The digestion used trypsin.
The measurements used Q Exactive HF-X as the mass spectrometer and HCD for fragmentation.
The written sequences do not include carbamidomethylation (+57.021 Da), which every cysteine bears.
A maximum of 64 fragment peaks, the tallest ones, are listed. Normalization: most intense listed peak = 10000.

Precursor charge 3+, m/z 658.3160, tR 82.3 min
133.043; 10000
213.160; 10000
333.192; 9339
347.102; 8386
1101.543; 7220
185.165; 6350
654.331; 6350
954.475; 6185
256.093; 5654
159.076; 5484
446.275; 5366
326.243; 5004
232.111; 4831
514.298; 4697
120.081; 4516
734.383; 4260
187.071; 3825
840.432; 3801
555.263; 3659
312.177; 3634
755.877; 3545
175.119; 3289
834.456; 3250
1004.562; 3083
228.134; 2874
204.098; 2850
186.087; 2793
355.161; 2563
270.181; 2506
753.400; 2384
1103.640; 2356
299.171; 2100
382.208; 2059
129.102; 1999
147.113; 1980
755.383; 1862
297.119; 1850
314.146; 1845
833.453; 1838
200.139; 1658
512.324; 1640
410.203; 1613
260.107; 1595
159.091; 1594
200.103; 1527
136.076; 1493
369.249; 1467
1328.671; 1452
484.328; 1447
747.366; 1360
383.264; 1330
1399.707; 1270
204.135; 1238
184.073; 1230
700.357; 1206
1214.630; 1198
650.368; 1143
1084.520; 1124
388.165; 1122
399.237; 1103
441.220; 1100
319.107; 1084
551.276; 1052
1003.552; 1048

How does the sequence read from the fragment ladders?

A neutral mass of 1971.926 Da follows from the precursor at m/z 658.3160 with charge 3+.

Reading from the C-terminal end, the y series starts at water plus a proton (19.018):
y1 175.119: +156.101 = R
y2 312.177: +137.058 = H
y3 441.220: +129.043 = E
y4 555.263: +114.043 = N
y5 654.331: +99.068 = V
y6 753.400: +99.069 = V
y7 840.432: +87.032 = S
y8 954.475: +114.043 = N
y9 1101.543: +147.068 = F
y10 1214.630: +113.087 = L/I
y11 1328.671: +114.041 = N
y12 1399.707: +71.036 = A
Delta (MH+ - last y): 573.23 = an unassigned stretch

From a start of one proton (1.007), the b ions read from the N-terminal end:
b? 187.071: +186.064 = a mass that would fit W, or A + D, or E + G
b? 347.102: +160.031 = C(+57.02)

The complement of y 1399.707 lies 227.13 from b 347.102: a mass that would fit A + R, or L/I + N, or Q + V

Combined: (186.064 Da)C(227.13 Da)ANLFNSVVNEHR. These steps give only the mass of each gap. L is written for L/I.

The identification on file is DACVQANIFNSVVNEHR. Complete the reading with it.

186.064: DA, 186.064 by calculation
227.13: VQ, 227.127 by calculation
Total: 1971.922 Da calculated, 1971.926 Da from the precursor.

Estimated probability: 0.99
Fragment ions: [(133.043, "C(cam) immonium"), (347.102, "b3"), (1101.543, "y9"), (654.331, "y5"), (954.475, "y8"), (159.076, "a2"), (120.081, "F immonium"), (187.071, "b2"), (840.432, "y7"), (555.263, "y4"), (312.177, "y2"), (755.877, "y13-NH3²⁺"), (175.119, "y1"), (753.400, "y6"), (299.171, "VQA internal"), (755.383, "y13-H2O²⁺"), (314.146, "QAN internal"), (1328.671, "y11"), (1399.707, "y12"), (700.357, "y12²⁺"), (1214.630, "y10"), (1084.520, "y9-NH3"), (388.165, "CVQ internal"), (441.220, "y3"), (319.107, "a3"), (551.276, "y9²⁺")]
Probably mixed in: LVVGLVGYPNVGK, 2+, precursor 657.89. Ions: y1 147.113, y2 204.135, b2 213.160, b4 369.249, y5 514.298, y7 734.383, y8 833.453, y10 1003.552